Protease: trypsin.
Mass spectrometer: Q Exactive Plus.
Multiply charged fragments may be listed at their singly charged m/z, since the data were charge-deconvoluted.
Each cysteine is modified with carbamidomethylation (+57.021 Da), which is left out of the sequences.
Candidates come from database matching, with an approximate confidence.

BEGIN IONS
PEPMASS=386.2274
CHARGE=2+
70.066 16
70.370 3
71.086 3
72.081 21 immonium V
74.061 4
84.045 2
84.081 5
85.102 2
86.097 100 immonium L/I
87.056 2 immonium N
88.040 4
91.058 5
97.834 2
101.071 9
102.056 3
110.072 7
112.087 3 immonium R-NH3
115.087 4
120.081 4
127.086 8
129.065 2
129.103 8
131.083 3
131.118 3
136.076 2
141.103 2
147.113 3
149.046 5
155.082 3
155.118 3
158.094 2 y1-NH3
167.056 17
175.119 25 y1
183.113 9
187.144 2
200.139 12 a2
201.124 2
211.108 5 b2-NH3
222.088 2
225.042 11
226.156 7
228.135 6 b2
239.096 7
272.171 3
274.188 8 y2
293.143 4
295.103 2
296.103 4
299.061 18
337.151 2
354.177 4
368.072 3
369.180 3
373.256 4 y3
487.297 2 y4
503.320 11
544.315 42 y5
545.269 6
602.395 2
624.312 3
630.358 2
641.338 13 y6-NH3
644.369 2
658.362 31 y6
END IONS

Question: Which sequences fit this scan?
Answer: LNGNVVR
P(correct): 99%

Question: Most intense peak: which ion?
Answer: The identity of the m/z 86.097 peak is immonium L/I: the immonium ion of leucine or isoleucine.

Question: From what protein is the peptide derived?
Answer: Biotin carboxyl carrier protein of acetyl-CoA carboxylase (accB, P37799), residues 78 to 84.

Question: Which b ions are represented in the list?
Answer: b2.